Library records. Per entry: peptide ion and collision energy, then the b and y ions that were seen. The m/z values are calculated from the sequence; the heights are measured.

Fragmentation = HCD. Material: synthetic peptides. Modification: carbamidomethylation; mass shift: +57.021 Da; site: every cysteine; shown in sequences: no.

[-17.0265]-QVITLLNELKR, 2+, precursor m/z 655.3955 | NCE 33
175.12:20.0 y1,
211.11:2.0 b2,
303.21:8.0 y2,
324.19:20.0 b3,
330.20:2.0 y5^2+,
386.74:9.0 y6^2+,
416.30:11.0 y3,
425.24:58.0 b4,
443.28:16.0 y7^2+,
493.80:34.0 y8^2+,
538.32:9.0 b5,
545.34:13.0 y4,
550.35:12.0 y9^2+,
651.41:2.0 b6,
659.38:69.0 y5,
772.47:100.0 y6,
885.55:46.0 y7,
894.49:3.0 b8,
986.60:48.0 y8,
1099.68:3.0 y9

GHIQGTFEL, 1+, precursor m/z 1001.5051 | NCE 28
195.09:85.0 b2,
308.17:86.0 b3,
436.23:98.0 b4,
493.25:36.0 b5,
594.30:71.0 b6,
694.34:54.0 y6,
741.37:58.0 b7,
807.42:30.0 y7,
870.41:100.0 b8,
944.48:14.0 y8

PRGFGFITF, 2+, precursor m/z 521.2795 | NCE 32
166.09:77.0 y1,
254.16:3.0 b2,
267.13:75.0 y2,
331.67:5.0 b6^2+,
388.22:3.0 b7^2+,
438.74:22.0 b8^2+,
458.25:3.0 b4,
515.27:16.0 b5,
662.34:100.0 b6,
775.42:85.0 b7,
876.47:45.0 b8

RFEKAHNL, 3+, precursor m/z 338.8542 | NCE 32
132.10:13.0 y1,
246.14:4.0 y2,
304.18:46.0 b2,
316.68:4.0 b5^2+,
383.20:8.0 y3,
385.21:100.0 b6^2+,
433.22:39.0 b3,
442.23:5.0 b7^2+,
454.24:7.0 y4,
561.31:21.0 b4,
582.34:3.0 y5,
632.35:15.0 b5

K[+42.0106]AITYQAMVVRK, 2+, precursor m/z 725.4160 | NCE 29
147.11:6.0 y1,
242.15:65.0 b2,
303.21:9.0 y2,
355.23:43.0 b3,
402.28:6.0 y3,
456.28:11.0 b4,
501.35:4.0 y4,
548.30:3.0 y9^2+,
604.84:23.0 y10^2+,
632.39:16.0 y5,
652.36:3.0 b11^2+,
703.43:33.0 y6,
747.40:4.0 b6,
818.44:4.0 b7,
831.49:44.0 y7,
994.55:42.0 y8,
1095.60:100.0 y9,
1208.68:49.0 y10,
1279.72:13.0 y11

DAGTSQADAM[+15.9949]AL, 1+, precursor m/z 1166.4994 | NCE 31
187.07:23.0 b2,
244.09:30.0 b3,
345.14:73.0 b4,
350.17:47.0 y3,
432.17:19.0 b5,
560.23:56.0 b6,
607.28:34.0 y6,
631.27:86.0 b7,
746.30:63.0 b8,
817.33:100.0 b9

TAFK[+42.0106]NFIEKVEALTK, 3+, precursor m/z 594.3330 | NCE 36
147.11:47.0 y1,
173.09:100.0 b2,
248.16:88.0 y2,
361.24:28.0 y3,
432.28:43.0 y4,
515.81:6.0 y9^2+,
561.32:54.0 y5,
589.34:20.0 y10^2+,
604.31:8.0 b5,
646.37:50.0 y11^2+,
660.39:58.0 y6,
731.42:87.0 y12^2+,
751.38:5.0 b6,
788.49:47.0 y7,
804.95:56.0 y13^2+,
840.47:16.0 y14^2+,
917.53:88.0 y8,
1030.61:62.0 y9,
1177.68:33.0 y10,
1291.73:44.0 y11

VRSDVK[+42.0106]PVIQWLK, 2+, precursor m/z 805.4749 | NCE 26
147.11:30.0 y1,
260.20:28.0 y2,
446.28:31.0 y3,
458.24:40.0 b4,
462.27:10.0 b8^2+,
518.81:28.0 b9^2+,
557.30:23.0 b5,
574.33:28.0 y4,
582.84:39.0 b10^2+,
675.88:70.0 b11^2+,
687.42:7.0 y5,
727.41:64.0 b6,
732.42:19.0 b12^2+,
883.54:47.0 y7,
923.53:30.0 b8,
1036.61:46.0 b9,
1152.71:23.0 y9,
1164.67:100.0 b10,
1350.75:37.0 b11,
1463.84:42.0 b12

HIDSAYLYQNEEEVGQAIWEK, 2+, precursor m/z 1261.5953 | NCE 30
147.11:8.0 y1,
251.15:86.0 b2,
276.16:19.0 y2,
366.18:31.0 b3,
453.21:10.0 b4,
462.23:87.0 y3,
524.25:35.0 b5,
575.32:36.0 y4,
646.36:41.0 y5,
659.32:28.0 y11^2+,
687.31:88.0 b6,
796.85:9.0 b13^2+,
800.39:100.0 b7,
831.44:63.0 y7,
930.50:35.0 y8,
963.46:57.0 b8,
974.44:27.0 b17^2+,
1059.55:22.0 y9,
1091.52:34.0 b9,
1188.59:22.0 y10,
1205.56:7.0 b10,
1317.63:11.0 y11,
1334.60:11.0 b11,
1431.68:24.0 y12,
1559.73:10.0 y13,
1592.69:8.0 b13,
1691.75:12.0 b14,
1722.80:18.0 y14

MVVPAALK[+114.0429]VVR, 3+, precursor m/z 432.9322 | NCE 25
175.12:5.0 y1,
231.12:28.0 b2,
274.19:6.0 y2,
308.20:5.0 y4^2+,
330.18:6.0 b3,
364.74:8.0 y5^2+,
373.26:13.0 y3,
400.26:2.0 y6^2+,
435.78:2.0 y7^2+,
484.31:100.0 y8^2+,
498.27:2.0 b5,
533.84:47.0 y9^2+,
569.31:6.0 b6,
583.37:1.0 y10^2+,
615.39:16.0 y4,
682.40:1.0 b7,
728.48:6.0 y5,
799.51:8.0 y6,
870.55:7.0 y7,
967.60:7.0 y8

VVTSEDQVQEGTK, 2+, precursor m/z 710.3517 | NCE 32
147.11:10.0 y1,
199.14:76.0 b2,
248.16:5.0 y2,
300.19:16.0 b3,
305.18:24.0 y3,
434.22:24.0 y4,
516.27:3.0 b5,
560.76:5.0 y10^2+,
562.28:38.0 y5,
611.28:25.0 y11^2+,
660.82:4.0 y12^2+,
661.35:25.0 y6,
759.35:3.0 b7,
789.41:24.0 y7,
904.44:56.0 y8,
1033.48:39.0 y9,
1120.51:52.0 y10,
1221.56:100.0 y11,
1320.63:3.0 y12

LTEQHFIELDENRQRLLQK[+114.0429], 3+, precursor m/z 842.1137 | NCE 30
215.14:14.0 b2,
261.16:10.0 y1,
585.35:10.0 y8^2+,
609.30:13.0 b5,
649.87:29.0 y9^2+,
756.37:10.0 b6,
763.92:14.0 y11^2+,
828.44:31.0 y12^2+,
884.99:59.0 y13^2+,
958.52:100.0 y14^2+,
998.49:8.0 b8,
1027.05:100.0 y15^2+,
1091.08:18.0 y16^2+,
1111.58:6.0 b9,
1155.60:25.0 y17^2+

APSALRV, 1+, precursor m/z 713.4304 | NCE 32
169.10:26.0 b2,
256.13:42.0 b3,
274.19:18.0 y2,
327.17:63.0 b4,
440.25:54.0 b5,
458.31:10.0 y4,
545.34:9.0 y5,
596.35:100.0 b6